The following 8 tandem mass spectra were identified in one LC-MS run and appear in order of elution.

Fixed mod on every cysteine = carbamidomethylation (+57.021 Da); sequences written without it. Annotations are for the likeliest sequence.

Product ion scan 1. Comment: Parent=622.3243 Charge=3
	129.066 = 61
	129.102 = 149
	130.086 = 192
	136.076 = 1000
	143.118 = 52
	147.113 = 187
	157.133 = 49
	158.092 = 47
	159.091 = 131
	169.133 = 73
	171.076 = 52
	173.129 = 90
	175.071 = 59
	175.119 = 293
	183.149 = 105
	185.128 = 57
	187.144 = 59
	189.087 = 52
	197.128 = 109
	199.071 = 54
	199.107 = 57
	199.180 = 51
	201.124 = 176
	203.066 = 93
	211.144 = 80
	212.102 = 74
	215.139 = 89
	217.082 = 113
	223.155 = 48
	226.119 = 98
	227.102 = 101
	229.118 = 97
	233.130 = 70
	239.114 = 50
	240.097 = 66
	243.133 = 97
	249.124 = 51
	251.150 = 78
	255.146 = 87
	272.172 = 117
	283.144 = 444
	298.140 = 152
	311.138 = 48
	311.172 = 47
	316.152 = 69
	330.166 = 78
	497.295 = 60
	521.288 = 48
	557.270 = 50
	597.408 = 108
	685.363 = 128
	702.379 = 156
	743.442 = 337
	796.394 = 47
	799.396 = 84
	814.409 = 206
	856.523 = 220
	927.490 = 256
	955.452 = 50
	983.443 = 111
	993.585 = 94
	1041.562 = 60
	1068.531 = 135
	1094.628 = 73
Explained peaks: y1 +R 175.119 | y2 +P 272.172 | y7 743.442 | y8 +L 856.523 | y9 +H 993.585 | y9++ 497.295 | y10 +T 1094.628 | b2 +YF 311.138 | y1-NH3 158.092 | y2-NH3 255.146 | a2 283.144 | internal-TDI 330.166 | Imm-Y 136.076
Peptide call: YFTDIMTHLGTSIIPR
Match probability: 0.90
Runners-up: none in contention
Molecular formula: C85H133N21O24S; Error: -2.3 ppm; Cleavages seen: 7 of 15

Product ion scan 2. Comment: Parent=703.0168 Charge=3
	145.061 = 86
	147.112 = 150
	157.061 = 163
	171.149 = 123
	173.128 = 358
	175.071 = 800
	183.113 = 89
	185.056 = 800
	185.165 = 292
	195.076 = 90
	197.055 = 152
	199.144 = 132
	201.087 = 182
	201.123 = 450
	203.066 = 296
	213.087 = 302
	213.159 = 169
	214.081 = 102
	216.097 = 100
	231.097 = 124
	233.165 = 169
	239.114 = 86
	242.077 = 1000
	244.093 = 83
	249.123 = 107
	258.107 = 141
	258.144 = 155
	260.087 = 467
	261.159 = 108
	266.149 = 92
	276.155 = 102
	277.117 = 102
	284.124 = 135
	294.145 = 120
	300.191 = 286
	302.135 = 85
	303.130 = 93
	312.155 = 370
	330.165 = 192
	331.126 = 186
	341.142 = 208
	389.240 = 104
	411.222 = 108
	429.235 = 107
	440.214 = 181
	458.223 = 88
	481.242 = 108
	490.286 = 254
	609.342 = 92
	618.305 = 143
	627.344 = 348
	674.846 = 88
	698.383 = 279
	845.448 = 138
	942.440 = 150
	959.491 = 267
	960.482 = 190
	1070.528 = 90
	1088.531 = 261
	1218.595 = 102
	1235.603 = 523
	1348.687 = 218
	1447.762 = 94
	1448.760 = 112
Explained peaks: y1 +K 147.112 | y2 +E 276.155 | y3 +L 389.240 | y4 +T 490.286 | y5 +H 627.344 | y6 +A 698.383 | y7 +F 845.448 | y8 +N 959.491 | y9 +E 1088.531 | y10 +F 1235.603 | y10++ 618.305 | y11 +I 1348.687 | y11++ 674.846 | y12 +V 1447.762 | b2 +DS 203.066 | b3 +G 260.087 | b4 +A 331.126 | y2-H2O 258.144 | y9-H2O 1070.528 | b2-H2O 185.056 | b3-H2O 242.077 | a2 175.071 | a4 303.130 | internal-SG 145.061 | internal-VV-CO 171.149 | internal-TV-CO 173.128 | internal-TV-H2O 183.113 | internal-VI-CO 185.165 | internal-VV 199.144 | internal-AE 201.087 | internal-TV 201.123 | internal-ET-H2O 213.087 | internal-VI 213.159 | internal-SGA 216.097 | internal-ET 231.097 | internal-IF-CO 233.165 | internal-HT 239.114 | internal-EN 244.093 | internal-FE-CO 249.123 | internal-GAE 258.107 | internal-IF 261.159 | internal-FE 277.117 | internal-AET-H2O 284.124 | internal-TVV 300.191 | internal-AET 302.135 | internal-ETV-H2O 312.155 | internal-ETV 330.165 | internal-ETVV 429.235 | internal-HTLE 481.242 | y12 iso1 1448.760
Peptide call: DSGAETVVIFENFAHTLEK
Match probability: 0.99
Runners-up: none in contention
Molecular formula: C94H143N23O32; Error: +0.8 ppm; Cleavages seen: 15 of 18

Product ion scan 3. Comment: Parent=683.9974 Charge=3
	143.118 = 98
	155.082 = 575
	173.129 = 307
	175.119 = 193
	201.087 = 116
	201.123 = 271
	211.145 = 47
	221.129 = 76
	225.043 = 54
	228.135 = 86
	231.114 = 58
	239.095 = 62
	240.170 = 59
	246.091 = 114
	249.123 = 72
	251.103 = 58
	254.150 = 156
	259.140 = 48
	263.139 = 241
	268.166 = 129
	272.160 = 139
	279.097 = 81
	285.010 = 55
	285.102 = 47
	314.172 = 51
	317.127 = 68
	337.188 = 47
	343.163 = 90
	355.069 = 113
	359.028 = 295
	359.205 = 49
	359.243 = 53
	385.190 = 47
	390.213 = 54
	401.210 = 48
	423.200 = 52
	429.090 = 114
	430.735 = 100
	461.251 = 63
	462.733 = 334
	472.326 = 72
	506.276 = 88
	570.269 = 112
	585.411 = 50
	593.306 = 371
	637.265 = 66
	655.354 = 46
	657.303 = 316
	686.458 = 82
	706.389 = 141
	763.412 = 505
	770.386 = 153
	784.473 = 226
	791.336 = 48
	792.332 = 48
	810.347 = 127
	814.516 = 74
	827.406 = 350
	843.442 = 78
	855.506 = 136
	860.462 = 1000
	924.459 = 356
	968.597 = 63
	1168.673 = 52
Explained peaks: y1 +R 175.119 | y3 +M(ox)T 423.200 | y4 +F 570.269 | y5 +S 657.303 | y6 +L 770.386 | y7 +G 827.406 | y8 +P 924.459 | y8++ 462.733 | b2 +YD 279.097 | b5 +LNM 637.265 | y2-NH3 259.140 | y3-CH4SO 359.205 | y5-CH4SO 593.306 | y6-CH4SO 706.389 | y7-CH4SO 763.412 | y8-CH4SO 860.462 | y8-CH4SO++ 430.735 | b7-H2O 791.336 | a2 251.103 | internal-GIP 268.166 | internal-NMA 317.127 | internal-DLN 343.163 | b7-H2O iso1 792.332
Peptide call: YDLNMATFGIPGLSFM(ox)TR
Match probability: 0.99
Runners-up: none in contention
Molecular formula: C92H140N22O27S2; Error: +0.2 ppm; Cleavages seen: 9 of 17

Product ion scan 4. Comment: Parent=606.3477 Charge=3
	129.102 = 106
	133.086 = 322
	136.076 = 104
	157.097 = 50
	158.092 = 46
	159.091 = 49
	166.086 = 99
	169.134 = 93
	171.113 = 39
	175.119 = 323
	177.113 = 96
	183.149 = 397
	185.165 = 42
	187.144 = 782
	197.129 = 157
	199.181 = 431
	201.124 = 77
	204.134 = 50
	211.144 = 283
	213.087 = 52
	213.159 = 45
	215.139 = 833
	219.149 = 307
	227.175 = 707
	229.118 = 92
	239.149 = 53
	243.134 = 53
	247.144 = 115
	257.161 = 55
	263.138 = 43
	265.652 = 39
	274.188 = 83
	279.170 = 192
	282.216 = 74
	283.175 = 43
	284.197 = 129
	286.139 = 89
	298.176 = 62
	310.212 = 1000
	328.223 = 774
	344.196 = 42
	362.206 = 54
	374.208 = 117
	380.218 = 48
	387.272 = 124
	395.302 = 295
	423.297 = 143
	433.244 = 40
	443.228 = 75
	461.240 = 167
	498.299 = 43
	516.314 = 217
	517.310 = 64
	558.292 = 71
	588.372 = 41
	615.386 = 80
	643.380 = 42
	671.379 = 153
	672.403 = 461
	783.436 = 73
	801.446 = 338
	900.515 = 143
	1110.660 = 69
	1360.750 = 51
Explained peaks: y1 +R 175.119 | y2 +V 274.188 | y3 +I 387.272 | y4 +E 516.314 | y5 +V 615.386 | y6 +G 672.403 | y7 +E 801.446 | y8 +V 900.515 | y10 +PL 1110.660 | y12 +YS 1360.750 | b2 +VF 247.144 | b3 +P 344.196 | y1-NH3 158.092 | y2-NH3 257.161 | y4-H2O 498.299 | y7-H2O 783.436 | a2 219.149 | internal-VEG 286.139 | internal-SPL 298.176 | internal-PLV 310.212 | internal-PIY 374.208 | internal-PIYS 461.240 | internal-PIYSP 558.292 | internal-PIYSPL 671.379 | Imm-Y 136.076
Peptide call: VFPIYSPLVEGVEIVR
Match probability: 0.99
Runners-up: none in contention
Molecular formula: C87H137N19O23; Error: +4.3 ppm; Cleavages seen: 12 of 15

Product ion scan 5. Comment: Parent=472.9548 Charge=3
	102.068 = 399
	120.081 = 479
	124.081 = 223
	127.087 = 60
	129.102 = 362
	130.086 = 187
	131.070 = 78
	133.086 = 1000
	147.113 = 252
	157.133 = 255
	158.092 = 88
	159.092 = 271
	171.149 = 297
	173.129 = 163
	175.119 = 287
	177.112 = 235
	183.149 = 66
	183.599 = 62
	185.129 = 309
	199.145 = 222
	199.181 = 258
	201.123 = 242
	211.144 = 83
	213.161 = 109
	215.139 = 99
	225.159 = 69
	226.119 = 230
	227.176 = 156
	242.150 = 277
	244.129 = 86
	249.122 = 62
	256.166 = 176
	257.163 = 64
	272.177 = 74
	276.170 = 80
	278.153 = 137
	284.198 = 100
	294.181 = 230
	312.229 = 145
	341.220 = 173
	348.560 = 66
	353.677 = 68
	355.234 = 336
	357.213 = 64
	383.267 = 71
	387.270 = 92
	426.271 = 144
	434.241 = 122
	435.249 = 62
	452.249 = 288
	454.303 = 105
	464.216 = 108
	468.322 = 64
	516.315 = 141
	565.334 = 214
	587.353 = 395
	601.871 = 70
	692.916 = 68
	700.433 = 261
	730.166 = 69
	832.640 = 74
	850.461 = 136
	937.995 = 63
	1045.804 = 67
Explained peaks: y1 +K 147.113 | y2 +F 294.181 | y4 +GT 452.249 | y5 +L 565.334 | y8 +GDL 850.461 | b2 +VV 199.145 | b3 +I 312.229 | b4 +A 383.267 | b5 +A 454.303 | y1-H2O 129.102 | y1-NH3 130.086 | y2-H2O 276.170 | y4-H2O 434.241 | a2 171.149 | internal-AIG 242.150 | internal-IAA 256.166 | internal-VIA 284.198 | internal-VIAA 355.234 | Imm-F 120.081
Peptide call: VVIAAIGDLLGTFK
Match probability: 0.99
Runners-up: none in contention
Molecular formula: C67H113N15O18; Error: +2.7 ppm; Cleavages seen: 9 of 13

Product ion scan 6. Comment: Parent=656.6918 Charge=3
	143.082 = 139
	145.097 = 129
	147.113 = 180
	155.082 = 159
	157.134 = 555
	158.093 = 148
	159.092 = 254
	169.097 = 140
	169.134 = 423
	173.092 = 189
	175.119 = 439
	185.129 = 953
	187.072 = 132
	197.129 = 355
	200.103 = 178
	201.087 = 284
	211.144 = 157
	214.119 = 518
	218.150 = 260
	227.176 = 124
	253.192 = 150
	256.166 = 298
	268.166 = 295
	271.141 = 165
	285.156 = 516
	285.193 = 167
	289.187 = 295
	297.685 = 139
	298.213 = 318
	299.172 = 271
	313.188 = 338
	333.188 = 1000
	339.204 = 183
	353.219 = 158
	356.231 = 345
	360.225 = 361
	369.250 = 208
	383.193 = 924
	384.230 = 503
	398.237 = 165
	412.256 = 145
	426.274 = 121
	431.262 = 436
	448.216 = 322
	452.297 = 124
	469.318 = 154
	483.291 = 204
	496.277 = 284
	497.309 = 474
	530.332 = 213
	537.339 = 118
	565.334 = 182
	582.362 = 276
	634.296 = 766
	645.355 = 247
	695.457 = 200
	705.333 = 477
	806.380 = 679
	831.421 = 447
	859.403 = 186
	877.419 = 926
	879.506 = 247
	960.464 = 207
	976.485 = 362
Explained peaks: y1 +K 147.113 | y2 +A 218.150 | y3 +A 289.187 | y3++ 145.097 | b2 +VN 214.119 | b3 +A 285.156 | b4 +L 398.237 | b6 +IA 582.362 | b6-NH3 565.334
Peptide call: VNALIAILAAEGEDVAEAAK
Match probability: 0.90
Runners-up: none in contention
Molecular formula: C86H146N22O30; Error: -2.0 ppm; Cleavages seen: 7 of 19

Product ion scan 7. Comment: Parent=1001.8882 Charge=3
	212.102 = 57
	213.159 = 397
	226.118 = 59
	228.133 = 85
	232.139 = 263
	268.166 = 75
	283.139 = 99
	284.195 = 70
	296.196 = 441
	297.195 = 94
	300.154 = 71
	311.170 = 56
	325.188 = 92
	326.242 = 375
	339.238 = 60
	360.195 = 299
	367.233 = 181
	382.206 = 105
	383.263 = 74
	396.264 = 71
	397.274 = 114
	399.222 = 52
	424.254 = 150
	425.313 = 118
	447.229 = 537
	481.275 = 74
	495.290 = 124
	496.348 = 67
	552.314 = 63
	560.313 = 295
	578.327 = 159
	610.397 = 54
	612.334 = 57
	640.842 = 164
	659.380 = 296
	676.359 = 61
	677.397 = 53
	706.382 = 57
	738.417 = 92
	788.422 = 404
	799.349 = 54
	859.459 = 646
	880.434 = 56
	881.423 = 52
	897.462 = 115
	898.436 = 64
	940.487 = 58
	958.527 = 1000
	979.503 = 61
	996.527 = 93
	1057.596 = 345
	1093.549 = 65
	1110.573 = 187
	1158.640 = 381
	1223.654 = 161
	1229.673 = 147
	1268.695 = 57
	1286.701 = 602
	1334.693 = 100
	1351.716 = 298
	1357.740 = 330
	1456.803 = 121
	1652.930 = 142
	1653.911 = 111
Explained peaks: y2 +GR 232.139 | y3 +Q 360.195 | y4 +S 447.229 | y5 +I 560.313 | y6 +V 659.380 | y7 +E 788.422 | y8 +A 859.459 | y9 +V 958.527 | y10 +V 1057.596 | y11 +T 1158.640 | y12 +A 1229.673 | y13 +G 1286.701 | y14 +A 1357.740 | y15 +V 1456.803 | y17 +PV 1652.930 | b2 +VL 213.159 | b3 +L 326.242 | b4 +V 425.313 | b5 +A 496.348 | b9 897.462 | b10 +V 996.527 | b11 +N 1110.573 | b12 +I 1223.654 | b14 +GA 1351.716 | y13-H2O 1268.695 | b9-NH3 880.434 | b10-NH3 979.503 | b11-NH3 1093.549 | b14-NH3 1334.693 | internal-GAP 226.118 | internal-NI 228.133 | internal-APV 268.166 | internal-LVA 284.195 | internal-PVV 296.196 | internal-VAE 300.154 | internal-GAPV 325.188 | internal-APVV 367.233 | internal-VVAE 399.222 | internal-PVVAG 424.254 | internal-PVVAGA 495.290
Peptide call: VLLVANGDDVNIGAPVVAGATVVAEVISQGR
Match probability: 0.99
Runners-up: none in contention
Molecular formula: C131H223N37O43; Error: +0.9 ppm; Cleavages seen: 23 of 30

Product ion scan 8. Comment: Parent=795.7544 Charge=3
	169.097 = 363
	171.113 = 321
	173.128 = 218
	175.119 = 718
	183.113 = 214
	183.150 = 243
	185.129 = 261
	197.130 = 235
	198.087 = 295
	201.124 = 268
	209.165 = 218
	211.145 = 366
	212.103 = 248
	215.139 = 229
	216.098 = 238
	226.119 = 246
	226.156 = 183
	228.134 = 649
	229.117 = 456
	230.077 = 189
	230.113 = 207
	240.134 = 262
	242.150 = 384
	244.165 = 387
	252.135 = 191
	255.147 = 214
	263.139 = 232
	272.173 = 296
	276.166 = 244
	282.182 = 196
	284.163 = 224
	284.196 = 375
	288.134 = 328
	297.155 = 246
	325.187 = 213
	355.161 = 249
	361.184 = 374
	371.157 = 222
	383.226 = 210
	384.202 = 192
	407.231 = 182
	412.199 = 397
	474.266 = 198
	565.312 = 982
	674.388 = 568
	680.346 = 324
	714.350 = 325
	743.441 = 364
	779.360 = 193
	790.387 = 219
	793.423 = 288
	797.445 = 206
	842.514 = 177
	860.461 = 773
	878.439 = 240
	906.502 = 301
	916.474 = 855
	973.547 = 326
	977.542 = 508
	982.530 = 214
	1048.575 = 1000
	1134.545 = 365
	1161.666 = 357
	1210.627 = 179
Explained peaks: y1 +R 175.119 | y3 +GE 361.184 | y4 +L 474.266 | y6 +SL 674.388 | y7 +W 860.461 | y8 +L 973.547 | b2 +IG 171.113 | b3 +I 284.196 | b11 982.530 | b13 +VE 1210.627
Peptide call: IGIVPASDTGAVEMALWSLLGER
Match probability: 0.90
Runners-up: none in contention
Molecular formula: C106H173N27O33S; Error: +0.2 ppm; Cleavages seen: 10 of 22

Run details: The peptides result from digestion with trypsin. Mass spectrometer: Q Exactive. Fragmentation method: HCD.